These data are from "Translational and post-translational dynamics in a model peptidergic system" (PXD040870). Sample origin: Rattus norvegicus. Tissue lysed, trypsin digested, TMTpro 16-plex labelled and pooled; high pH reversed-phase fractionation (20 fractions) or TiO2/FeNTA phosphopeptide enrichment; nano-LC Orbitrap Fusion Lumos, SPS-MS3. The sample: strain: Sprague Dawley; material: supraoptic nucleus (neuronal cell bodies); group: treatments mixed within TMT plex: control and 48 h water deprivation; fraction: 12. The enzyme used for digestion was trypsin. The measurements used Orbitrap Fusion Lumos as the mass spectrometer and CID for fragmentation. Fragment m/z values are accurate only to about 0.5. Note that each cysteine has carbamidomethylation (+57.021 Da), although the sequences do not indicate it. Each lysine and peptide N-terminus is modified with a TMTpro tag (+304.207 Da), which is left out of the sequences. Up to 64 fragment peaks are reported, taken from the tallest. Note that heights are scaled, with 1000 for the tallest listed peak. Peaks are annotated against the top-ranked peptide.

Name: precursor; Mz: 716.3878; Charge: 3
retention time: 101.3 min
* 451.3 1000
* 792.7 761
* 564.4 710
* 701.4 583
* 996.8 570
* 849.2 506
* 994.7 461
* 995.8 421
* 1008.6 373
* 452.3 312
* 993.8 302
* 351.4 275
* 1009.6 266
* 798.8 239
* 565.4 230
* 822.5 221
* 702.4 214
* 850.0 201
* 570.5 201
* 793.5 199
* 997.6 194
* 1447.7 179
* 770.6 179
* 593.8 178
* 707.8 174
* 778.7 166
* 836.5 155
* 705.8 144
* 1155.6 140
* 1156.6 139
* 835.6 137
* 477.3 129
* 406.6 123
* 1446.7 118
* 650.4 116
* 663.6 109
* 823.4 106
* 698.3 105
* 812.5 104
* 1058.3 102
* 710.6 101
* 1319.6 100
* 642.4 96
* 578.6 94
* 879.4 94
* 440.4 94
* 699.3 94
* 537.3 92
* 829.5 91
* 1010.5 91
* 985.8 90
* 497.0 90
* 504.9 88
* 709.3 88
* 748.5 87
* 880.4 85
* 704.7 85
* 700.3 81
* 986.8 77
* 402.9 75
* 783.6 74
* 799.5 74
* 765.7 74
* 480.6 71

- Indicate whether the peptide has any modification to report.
  No, none to report.

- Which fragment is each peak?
  451.3: y1
564.4: y2
701.4: y3
351.4: y3^2+
829.5: y4
570.5: y6^2+
663.6: y8^2+
480.6: y9^3+
770.6: y10^2+
477.3: b2
709.3: b4
822.5: b5
879.4: b6
440.4: b6^2+
1008.6: b7
504.9: b7^2+
1155.6: b8
578.6: b8^2+
1446.7: b10
792.7: b11^2+
849.2: b12^2+
812.5: y4-17
783.6: b11-18^2+
710.6: parent-18^3+
452.3: y1 isotope
565.4: y2 isotope
702.4: y3 isotope
823.4: b5 isotope
1009.6: b7 isotope

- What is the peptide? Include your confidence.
  GDMTLGEFYQHLK
Match confidence: high, 99%
Alternative assignments: none

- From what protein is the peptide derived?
  von Willebrand factor A domain containing 5B1 (Vwa5b1, D3ZP60), residues 284 to 296.

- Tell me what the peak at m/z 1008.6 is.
  The peak at m/z 1008.6 is the ion b7, which here means the first 7 residues (GDMTLGE), charge 1+.